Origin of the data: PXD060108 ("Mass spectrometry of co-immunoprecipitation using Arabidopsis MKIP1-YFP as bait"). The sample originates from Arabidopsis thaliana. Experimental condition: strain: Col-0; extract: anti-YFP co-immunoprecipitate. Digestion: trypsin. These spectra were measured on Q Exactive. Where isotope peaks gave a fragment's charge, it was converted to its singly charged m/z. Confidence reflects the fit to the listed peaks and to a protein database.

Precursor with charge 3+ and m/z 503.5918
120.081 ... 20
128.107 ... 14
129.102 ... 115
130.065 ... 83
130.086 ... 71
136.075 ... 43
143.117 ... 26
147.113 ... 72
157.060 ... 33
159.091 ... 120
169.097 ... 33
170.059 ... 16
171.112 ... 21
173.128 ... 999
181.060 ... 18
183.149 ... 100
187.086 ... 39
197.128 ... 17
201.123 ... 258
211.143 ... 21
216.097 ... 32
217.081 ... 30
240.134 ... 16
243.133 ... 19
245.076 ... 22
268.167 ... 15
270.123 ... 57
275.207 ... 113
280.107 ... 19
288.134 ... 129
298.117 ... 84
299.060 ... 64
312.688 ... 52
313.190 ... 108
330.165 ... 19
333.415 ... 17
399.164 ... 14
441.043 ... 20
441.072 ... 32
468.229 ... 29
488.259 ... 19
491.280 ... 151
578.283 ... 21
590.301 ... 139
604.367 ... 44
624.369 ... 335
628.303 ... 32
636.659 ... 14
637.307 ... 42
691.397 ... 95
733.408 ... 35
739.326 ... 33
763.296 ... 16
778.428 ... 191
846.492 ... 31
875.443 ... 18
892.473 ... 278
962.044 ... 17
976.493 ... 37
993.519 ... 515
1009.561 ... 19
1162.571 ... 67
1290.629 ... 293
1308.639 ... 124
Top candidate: SLEWTNSSLSEKK
Estimated confidence: firm, 99%
Runners-up: -
Elemental formula: C65H105N17O24
Share of listed intensity explained: 72%
Bond coverage: 10 of 12
Measured neutral mass: 1507.754 Da
Order taken from the database: S1-L2, S10-E11
Peaks accounted for:
120.081 ... 20 "unassigned"
128.107 ... 14 "unassigned"
129.102 ... 115 "y1-H2O"
130.065 ... 83 "unassigned"
130.086 ... 71 "y1-NH3"
136.075 ... 43 "unassigned"
143.117 ... 26 "unassigned"
147.113 ... 72 "y1"
157.060 ... 33 "unassigned"
159.091 ... 120 "imm. W"
169.097 ... 33 "unassigned"
170.059 ... 16 "unassigned"
171.112 ... 21 "unassigned"
173.128 ... 999 "a2"
181.060 ... 18 "unassigned"
183.149 ... 100 "unassigned"
187.086 ... 39 "unassigned"
197.128 ... 17 "unassigned"
201.123 ... 258 "b2"
211.143 ... 21 "unassigned"
216.097 ... 32 "internal TN"
217.081 ... 30 "internal SE"
240.134 ... 16 "unassigned"
243.133 ... 19 "internal LE"
245.076 ... 22 "unassigned"
268.167 ... 15 "unassigned"
270.123 ... 57 "internal WT-H2O"
275.207 ... 113 "y2"
280.107 ... 19 "unassigned"
288.134 ... 129 "internal WT"
298.117 ... 84 "unassigned"
299.060 ... 64 "unassigned"
312.688 ... 52 "unassigned"
313.190 ... 108 "unassigned"
330.165 ... 19 "b3"
333.415 ... 17 "unassigned"
399.164 ... 14 "unassigned"
441.043 ... 20 "unassigned"
441.072 ... 32 "unassigned"
468.229 ... 29 "unassigned"
488.259 ... 19 "y9-H2O^2+"
491.280 ... 151 "y4"
578.283 ... 21 "unassigned"
590.301 ... 139 "y10^2+"
604.367 ... 44 "y5"
624.369 ... 335 "unassigned"
628.303 ... 32 "unassigned"
636.659 ... 14 "unassigned"
637.307 ... 42 "unassigned"
691.397 ... 95 "y6"
733.408 ... 35 "unassigned"
739.326 ... 33 "unassigned"
763.296 ... 16 "unassigned"
778.428 ... 191 "y7"
846.492 ... 31 "unassigned"
875.443 ... 18 "y8-NH3"
892.473 ... 278 "y8"
962.044 ... 17 "unassigned"
976.493 ... 37 "y9-NH3"
993.519 ... 515 "y9"
1009.561 ... 19 "unassigned"
1162.571 ... 67 "y10-NH3"
1290.629 ... 293 "y11-H2O"
1308.639 ... 124 "y11"